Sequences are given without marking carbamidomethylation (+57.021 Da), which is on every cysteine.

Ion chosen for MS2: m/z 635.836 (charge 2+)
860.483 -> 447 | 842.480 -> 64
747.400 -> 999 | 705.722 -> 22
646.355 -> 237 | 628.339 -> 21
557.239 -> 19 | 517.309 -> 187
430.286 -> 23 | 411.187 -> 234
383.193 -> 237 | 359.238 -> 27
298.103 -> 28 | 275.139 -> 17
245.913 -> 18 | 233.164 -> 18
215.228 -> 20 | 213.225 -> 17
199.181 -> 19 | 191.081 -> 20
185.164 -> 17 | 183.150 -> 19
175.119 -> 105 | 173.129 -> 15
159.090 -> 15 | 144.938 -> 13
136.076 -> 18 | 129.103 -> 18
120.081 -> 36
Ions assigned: [(175.119, "y1"), (359.238, "y3"), (517.309, "y5"), (646.355, "y6"), (747.400, "y7"), (860.483, "y8"), (298.103, "b3"), (411.187, "b4"), (628.339, "y6-H2O"), (842.480, "y8-H2O"), (383.193, "a4")]
Suggested sequence: [-17.0265]-QDALLTESAALR [99%]
PTMs: cyclisation to pyroglutamate on the N-terminus | Backbone bonds with an ion: 7 of 11 | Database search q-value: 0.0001 | Source protein: Extended synaptotagmin-2-A isoform X1 (LOC113492714, A0A7E5VCV0) | Location: 617-628 | Organism: Trichoplusia ni | Precursor neutral mass: 1269.657 Da | Residues whose order the peaks leave open: Q1-A3, S8-A9, A10-L11

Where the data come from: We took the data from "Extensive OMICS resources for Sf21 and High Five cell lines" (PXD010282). The study's record names Spodoptera frugiperda and Trichoplusia ni. The sample: strain: High Five; material: cells; extract: tryptic peptides, high pH reversed-phase prefractionated; method: MaxQuant Andromeda peak list, HCD FTMS. Protein digestion was performed with trypsin. Peaks come from MaxQuant's processed lists, in which most multiply charged fragments are given as 1+.